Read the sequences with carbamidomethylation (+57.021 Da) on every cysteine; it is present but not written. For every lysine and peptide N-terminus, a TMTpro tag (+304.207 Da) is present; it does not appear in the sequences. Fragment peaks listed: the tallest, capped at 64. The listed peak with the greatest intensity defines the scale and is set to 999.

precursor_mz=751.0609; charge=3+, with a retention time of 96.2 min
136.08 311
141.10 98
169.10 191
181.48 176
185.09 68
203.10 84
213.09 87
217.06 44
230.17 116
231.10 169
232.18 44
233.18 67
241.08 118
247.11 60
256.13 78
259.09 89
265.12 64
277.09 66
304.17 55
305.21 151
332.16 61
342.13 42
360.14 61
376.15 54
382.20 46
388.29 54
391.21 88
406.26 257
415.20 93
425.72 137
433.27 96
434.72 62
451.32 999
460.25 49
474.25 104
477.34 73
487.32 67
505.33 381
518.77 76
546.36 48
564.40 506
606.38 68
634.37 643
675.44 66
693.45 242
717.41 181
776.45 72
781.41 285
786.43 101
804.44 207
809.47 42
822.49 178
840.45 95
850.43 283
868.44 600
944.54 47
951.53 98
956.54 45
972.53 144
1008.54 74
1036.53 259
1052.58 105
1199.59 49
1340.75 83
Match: TVEM(ox)SPAYTEEELK
Probability correct: 99%
Calculated mass: 2250.1587 Da
Precursor mass error: +1.0 ppm
Taxon: Mus musculus
Residues the ladder does not order: P6-A7
Fragment ions:
136.08 311 immonium Y
141.10 98 internal PA-CO
169.10 191 internal PA
181.48 176 none
185.09 68 internal SP
203.10 84 internal TE-CO
213.09 87 internal TE-H2O
217.06 44 none
230.17 116 none
231.10 169 internal TE
232.18 44 none
233.18 67 none
241.08 118 internal EE-H2O
247.11 60 internal YT-H2O
256.13 78 internal SPA
259.09 89 internal EE
265.12 64 internal YT
277.09 66 internal EM(ox)
304.17 55 none
305.21 151 tag ion
332.16 61 internal PAY
342.13 42 internal TEE-H2O
360.14 61 internal TEE
376.15 54 internal VEM(ox)
382.20 46 none
388.29 54 none
391.21 88 none
406.26 257 b1
415.20 93 none
425.72 137 none
433.27 96 none
434.72 62 none
451.32 999 y1
460.25 49 none
474.25 104 none
477.34 73 a2
487.32 67 b2-H2O
505.33 381 b2
518.77 76 none
546.36 48 none
564.40 506 y2
606.38 68 a3
634.37 643 b3
675.44 66 y3-H2O
693.45 242 y3
717.41 181 b4-CH4SO
776.45 72 none
781.41 285 b4
786.43 101 none
804.44 207 b5-CH4SO
809.47 42 none
822.49 178 y4
840.45 95 a5
850.43 283 b5-H2O
868.44 600 b5
944.54 47 none
951.53 98 y5
956.54 45 none
972.53 144 b7-CH4SO
1008.54 74 a7
1036.53 259 b7
1052.58 105 y6
1199.59 49 b8
1340.75 83 none

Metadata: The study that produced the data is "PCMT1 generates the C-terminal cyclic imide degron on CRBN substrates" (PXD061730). The study covers Homo sapiens and Mus musculus. Sample details: run type: fraction series; material: hippocampus; tmt channels: wild type and Crbn knockout mice (4 each); fraction: 14. The proteins underwent trypsin digestion. Acquired on Orbitrap Eclipse with HCD.